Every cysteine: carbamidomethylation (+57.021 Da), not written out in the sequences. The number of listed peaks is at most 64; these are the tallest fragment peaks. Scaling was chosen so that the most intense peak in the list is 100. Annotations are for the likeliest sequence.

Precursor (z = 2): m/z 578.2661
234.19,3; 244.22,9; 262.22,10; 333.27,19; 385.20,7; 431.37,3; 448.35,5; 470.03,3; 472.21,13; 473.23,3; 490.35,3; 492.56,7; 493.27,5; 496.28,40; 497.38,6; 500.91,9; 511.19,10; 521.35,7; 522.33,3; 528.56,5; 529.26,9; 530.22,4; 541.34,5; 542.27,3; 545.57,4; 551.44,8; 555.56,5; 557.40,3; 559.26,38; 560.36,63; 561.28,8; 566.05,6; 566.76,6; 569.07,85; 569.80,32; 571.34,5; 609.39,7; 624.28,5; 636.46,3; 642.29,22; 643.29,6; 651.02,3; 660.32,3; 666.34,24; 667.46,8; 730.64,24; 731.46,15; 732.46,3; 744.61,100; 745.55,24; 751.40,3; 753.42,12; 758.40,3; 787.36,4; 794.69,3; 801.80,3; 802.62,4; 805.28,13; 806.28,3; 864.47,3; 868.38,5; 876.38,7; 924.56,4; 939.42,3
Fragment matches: 262.22 y2 +SR, 333.27 y3 +A, 496.28 y4 +Y, 609.39 y5 +L, 666.34 y6 +G, 753.42 y7 +S, 868.38 y8 +D, 939.42 y9 +A, 490.35 b5, 660.32 b7 +GL, 244.22 y2-H2O, 385.20 b4-H2O, 472.21 b5-H2O, 529.26 b6-H2O, 642.29 b7-H2O, 805.28 b8-H2O, 876.38 b9-H2O, 569.07 prec-H2O^2, 473.23 b5-H2O M+1, 497.38 y4 M+1, 530.22 b6-H2O M+1, 643.29 b7-H2O M+1, 667.46 y6 M+1, 806.28 b8-H2O M+1
Top hit: ESADSGLYASR (near certain, 99%)
PTMs: none
Chemical formula: C47H74N14O20
Monoisotopic mass: 1154.5204 Da
Share of listed intensity explained: 42%
Protein match: Uncharacterized protein (CGI_10015240, K1RYZ3)
Protein's organism: Magallana gigas
Measured neutral mass: 1154.518 Da
Residues the ladder does not order: E1-S2, S10-R11

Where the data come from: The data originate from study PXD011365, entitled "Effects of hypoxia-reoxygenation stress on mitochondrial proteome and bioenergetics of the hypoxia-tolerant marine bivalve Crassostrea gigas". In terms of species, the sample is from Magallana gigas. The study asks how hypoxia-reoxygenation stress changes mitochondrial function and the mitochondrial proteome and phosphoproteome of the hypoxia-tolerant Pacific oyster. Gill mitochondria from oysters exposed to normoxia (control), 24 h hypoxia, or hypoxia followed by 1 h reoxygenation were analysed. Total mitochondrial proteome (n=3 per condition) and phosphoprotein-enriched fractions (n=5 per condition) were measured. Conditions of this sample: material: gill mitochondria; extract: phosphoprotein-enriched mitochondrial proteins. Protease: trypsin. Low-resolution MS/MS; allow 0.5 m/z on fragment masses.